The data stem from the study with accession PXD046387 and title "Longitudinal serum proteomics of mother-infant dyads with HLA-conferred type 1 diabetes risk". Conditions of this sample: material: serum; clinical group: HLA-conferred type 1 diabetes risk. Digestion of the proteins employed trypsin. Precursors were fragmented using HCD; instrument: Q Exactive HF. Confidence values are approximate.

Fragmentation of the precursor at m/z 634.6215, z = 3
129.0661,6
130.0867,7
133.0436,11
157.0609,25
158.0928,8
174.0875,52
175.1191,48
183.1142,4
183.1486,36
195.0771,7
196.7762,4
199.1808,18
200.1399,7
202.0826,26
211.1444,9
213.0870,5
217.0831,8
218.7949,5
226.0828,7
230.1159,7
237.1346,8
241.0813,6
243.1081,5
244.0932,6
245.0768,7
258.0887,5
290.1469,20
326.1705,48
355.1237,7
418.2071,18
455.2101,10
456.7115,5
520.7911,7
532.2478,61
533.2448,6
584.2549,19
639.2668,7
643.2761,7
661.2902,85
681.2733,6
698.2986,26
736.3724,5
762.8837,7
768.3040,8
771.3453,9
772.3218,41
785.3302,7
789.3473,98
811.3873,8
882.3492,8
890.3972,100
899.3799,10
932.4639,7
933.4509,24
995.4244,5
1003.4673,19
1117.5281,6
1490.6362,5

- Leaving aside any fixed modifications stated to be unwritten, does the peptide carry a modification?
  No, none.

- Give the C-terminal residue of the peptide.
  Arginine (R).

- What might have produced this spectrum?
  NSPLDEENLTQENQDR (prob. 0.99)

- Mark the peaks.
    158.09 y1-NH3
  174.09 a2
  175.12 y1
  183.15 int. PL-CO
  202.08 b2
  211.14 int. PL
  217.08 int. DE-CO
  226.08 int. EN-H2O
  230.12 int. TQ
  243.11 int. NQ
  244.09 int. EN
  245.08 int. DE
  290.15 y2
  326.17 int. PLD
  418.21 y3
  532.25 y4
  584.25 int. PLDEE
  639.27 b6-NH3
  643.28 y5-H2O
  661.29 y5
  698.30 int. PLDEEN
  768.30 b7-NH3
  771.35 y6-H2O
  772.32 y6-NH3
  785.33 b7
  789.35 y6
  882.35 b8-NH3
  890.40 y7
  899.38 b8
  995.42 b9-NH3
  1003.47 y8
  1117.53 y9
  1490.64 y12